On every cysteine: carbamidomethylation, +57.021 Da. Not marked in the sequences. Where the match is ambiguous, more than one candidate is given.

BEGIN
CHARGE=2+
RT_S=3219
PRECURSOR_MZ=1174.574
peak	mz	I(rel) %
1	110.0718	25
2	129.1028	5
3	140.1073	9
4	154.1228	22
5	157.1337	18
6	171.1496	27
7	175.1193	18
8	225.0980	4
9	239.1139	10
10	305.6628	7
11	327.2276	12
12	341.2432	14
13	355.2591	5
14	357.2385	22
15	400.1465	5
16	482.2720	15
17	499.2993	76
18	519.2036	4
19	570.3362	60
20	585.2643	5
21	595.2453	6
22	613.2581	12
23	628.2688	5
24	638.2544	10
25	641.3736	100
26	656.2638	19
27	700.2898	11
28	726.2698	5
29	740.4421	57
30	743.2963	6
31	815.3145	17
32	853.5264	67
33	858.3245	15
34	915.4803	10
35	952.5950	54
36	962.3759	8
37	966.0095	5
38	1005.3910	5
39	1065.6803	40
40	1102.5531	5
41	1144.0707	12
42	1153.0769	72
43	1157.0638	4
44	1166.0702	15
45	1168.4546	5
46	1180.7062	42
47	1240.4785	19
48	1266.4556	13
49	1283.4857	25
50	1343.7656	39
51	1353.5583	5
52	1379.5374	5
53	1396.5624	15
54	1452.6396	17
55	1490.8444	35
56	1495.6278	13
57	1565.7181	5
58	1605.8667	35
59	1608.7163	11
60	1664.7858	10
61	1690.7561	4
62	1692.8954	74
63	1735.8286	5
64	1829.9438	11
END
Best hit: [+43.0058]-TGSETHSDFYDIVLVAAPLNR
How sure: 0.80
Neutral mass: 2347.133 Da
Matched peaks:
m/z 641.3736: y_6
m/z 499.2993: y_4
m/z 1692.8954: y_15
m/z 853.5264: y_8
m/z 570.3362: y_5
m/z 740.4421: y_7
m/z 952.5950: y_9
m/z 1180.7062: y_11
m/z 1065.6803: y_10
m/z 1343.7656: y_12
m/z 1490.8444: y_13
m/z 1605.8667: y_14
m/z 1283.4857: b_11
m/z 110.0718: imm H
m/z 656.2638: b_6
m/z 175.1193: y_1
m/z 482.2720: y_4-NH3
m/z 1166.0702: prec-NH3^2+
m/z 1396.5624: b_12
m/z 858.3245: b_8
m/z 1495.6278: b_13
m/z 1608.7163: b_14
m/z 1829.9438: y_16
m/z 915.4803: y_16^2+
m/z 239.1139: int. TH
m/z 638.2544: b_6-H2O
m/z 743.2963: b_7
m/z 628.2688: a_6
m/z 966.0095: y_17^2+
m/z 400.1465: b_4-H2O
m/z 1102.5531: y_20^2+
m/z 1005.3910: b_9
m/z 1168.4546: b_10
m/z 225.0980: int. HS
m/z 519.2036: b_5

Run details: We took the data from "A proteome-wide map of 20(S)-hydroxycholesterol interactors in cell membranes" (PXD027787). Organism(s): Mus musculus. Sample conditions: strain: NIH3T3; material: cell lysate; extract: biotinylated 20(S)-hydroxycholesterol probe pulldown. Proteolysis: trypsin. Dissociation method: HCD.